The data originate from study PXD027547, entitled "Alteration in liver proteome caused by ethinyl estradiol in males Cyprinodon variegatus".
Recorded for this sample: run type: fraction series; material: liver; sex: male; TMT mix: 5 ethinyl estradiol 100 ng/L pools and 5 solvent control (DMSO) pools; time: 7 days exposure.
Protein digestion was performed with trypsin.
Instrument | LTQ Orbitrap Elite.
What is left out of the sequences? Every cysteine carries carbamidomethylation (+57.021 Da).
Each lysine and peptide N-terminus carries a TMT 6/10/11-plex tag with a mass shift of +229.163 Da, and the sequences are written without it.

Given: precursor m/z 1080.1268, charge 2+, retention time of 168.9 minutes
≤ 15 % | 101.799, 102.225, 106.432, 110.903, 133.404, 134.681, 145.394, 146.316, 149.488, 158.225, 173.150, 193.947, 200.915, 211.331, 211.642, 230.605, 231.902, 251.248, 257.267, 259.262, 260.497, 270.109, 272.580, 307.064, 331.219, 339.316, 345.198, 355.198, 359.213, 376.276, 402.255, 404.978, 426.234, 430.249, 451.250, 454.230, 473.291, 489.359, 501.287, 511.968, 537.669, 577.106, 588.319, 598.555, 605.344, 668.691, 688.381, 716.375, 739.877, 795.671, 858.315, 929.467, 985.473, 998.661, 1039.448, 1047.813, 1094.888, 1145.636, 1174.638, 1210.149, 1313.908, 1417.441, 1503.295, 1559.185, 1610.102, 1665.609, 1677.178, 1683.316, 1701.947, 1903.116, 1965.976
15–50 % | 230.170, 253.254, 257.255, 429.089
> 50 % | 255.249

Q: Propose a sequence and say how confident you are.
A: EAASQPDGLAVVGVFLK (confidence 99%)

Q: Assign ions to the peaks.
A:
230.170  cleaved tag
501.287  b3
588.319  b4
716.375  b5
430.249  b2
688.381  a5
985.473  b8
359.213  b1
376.276  y1
473.291  a3
489.359  y2
331.219  a1
402.255  a2

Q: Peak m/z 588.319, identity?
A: m/z 588.319 = b4; the first 4 residues (EAAS), charge 1+.

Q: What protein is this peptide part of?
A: Carbonic anhydrase (A0A3Q2G2H2), residues 132 to 148.